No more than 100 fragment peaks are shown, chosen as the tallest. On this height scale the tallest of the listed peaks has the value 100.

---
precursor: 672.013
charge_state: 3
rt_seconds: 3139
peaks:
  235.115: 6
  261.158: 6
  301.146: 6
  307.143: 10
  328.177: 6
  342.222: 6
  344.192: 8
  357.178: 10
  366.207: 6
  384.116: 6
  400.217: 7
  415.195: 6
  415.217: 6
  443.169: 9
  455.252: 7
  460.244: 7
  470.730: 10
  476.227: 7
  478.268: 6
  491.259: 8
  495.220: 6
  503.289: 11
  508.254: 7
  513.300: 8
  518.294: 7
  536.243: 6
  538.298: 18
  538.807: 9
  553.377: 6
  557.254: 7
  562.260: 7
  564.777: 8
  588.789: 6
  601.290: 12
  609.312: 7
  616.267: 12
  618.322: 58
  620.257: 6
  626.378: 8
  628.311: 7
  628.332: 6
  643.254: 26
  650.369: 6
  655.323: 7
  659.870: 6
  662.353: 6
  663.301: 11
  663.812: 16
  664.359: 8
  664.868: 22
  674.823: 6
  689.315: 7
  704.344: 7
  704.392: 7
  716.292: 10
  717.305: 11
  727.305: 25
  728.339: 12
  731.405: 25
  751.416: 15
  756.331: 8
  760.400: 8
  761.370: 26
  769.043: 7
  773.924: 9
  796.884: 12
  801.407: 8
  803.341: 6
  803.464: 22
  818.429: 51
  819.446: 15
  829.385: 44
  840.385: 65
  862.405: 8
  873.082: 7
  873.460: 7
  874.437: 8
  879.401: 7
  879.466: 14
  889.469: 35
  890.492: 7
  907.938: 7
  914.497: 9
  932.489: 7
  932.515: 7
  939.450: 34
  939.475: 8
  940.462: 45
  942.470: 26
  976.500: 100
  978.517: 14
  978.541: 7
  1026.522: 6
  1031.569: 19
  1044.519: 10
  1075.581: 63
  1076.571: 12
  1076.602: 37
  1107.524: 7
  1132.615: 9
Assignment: FHPTEDLVVSASLDQTVR
Certainty: 0.99
Close rivals: n/a
Modified residues: none | Chemical formula: C88H140N24O30 | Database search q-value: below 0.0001 | Protein: Coatomer subunit alpha (COPA, P53621) | Observed mass: 2013.017 Da | Specificity: one end was not made by the enzyme | Order not fixed by the main ion series: F1-D6, Q15-R18
Marked peaks:
y4: 503.289
y5: 618.322
y6: 731.405
y6 2+: 366.207
y7: 818.429
y8: 889.469
y9: 976.500
y10: 1075.581
y10 2+: 538.298
b6: 727.305
b7: 840.385
b8: 939.450
y5-NH3: 601.290
y5-NH3 2+: 301.146
y7-NH3: 801.407
b16-NH3 2+: 862.405
internal-LDQ: 357.178

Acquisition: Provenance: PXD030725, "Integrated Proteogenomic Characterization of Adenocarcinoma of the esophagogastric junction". Source species: Homo sapiens. Sample details: material: esophagogastric junction tissue. The sample was digested using trypsin. Recorded on autoflex.